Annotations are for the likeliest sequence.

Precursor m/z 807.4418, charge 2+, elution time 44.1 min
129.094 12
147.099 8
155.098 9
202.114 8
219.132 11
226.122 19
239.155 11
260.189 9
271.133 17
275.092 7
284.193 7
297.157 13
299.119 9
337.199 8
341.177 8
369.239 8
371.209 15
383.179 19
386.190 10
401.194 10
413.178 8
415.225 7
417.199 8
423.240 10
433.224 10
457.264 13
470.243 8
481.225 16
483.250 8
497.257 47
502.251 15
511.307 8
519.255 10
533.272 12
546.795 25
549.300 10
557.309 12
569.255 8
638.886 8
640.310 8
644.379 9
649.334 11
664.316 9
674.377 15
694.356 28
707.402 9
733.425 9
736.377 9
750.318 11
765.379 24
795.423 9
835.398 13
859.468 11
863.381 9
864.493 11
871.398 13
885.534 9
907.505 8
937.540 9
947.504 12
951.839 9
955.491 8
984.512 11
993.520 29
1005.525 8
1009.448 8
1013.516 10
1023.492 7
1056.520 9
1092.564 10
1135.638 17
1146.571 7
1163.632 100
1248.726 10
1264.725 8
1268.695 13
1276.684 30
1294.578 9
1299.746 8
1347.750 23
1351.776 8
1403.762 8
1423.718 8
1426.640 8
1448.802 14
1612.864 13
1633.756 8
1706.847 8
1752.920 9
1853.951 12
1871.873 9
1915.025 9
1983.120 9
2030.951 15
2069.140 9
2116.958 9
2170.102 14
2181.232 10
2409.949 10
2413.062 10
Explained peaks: 557.309 -> b5, 694.356 -> b6 +H, 765.379 -> b7 +A, 864.493 -> b8 +V, 993.520 -> b9 +E, 497.257 -> b9++, 1092.564 -> b10 +V, 546.795 -> b10++, 1163.632 -> b11 +A, 1276.684 -> b12 +L, 1347.750 -> b13 +A, 674.377 -> b13++, 1448.802 -> b14 +T, 1146.571 -> b11-NH3, 1135.638 -> a11, 1248.726 -> a12
Matches:
1. DSRVVHAVEVALATF: 99%
Monoisotopic mass: 1612.8573 Da
Matched intensity: 33%
Bonds covered: 10 of 14
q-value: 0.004
Protein match: Alpha-2-HS-glycoprotein (AHSG, P12763)
Position in protein: 157-171
Organism: Bos taurus
Measured neutral mass: 1612.869 Da
Order not fixed by the main ion series: D1-V5

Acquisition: Sampled organism(s): Homo sapiens. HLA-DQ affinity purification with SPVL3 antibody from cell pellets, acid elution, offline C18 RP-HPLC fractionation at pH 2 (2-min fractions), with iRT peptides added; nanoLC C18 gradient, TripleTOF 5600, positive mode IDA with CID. Sample details: run type: fraction series; strain: IHW09013; material: HLA-homozygous B lymphoblastoid cells; medium: RPMI with 15% fetal bovine serum and sodium pyruvate; extract: HLA-DQ-bound peptides (SPVL3 antibody affinity eluate); fraction: RP-HPLC fraction 28. The samples were not digested with a protease. Measured on TripleTOF 5600.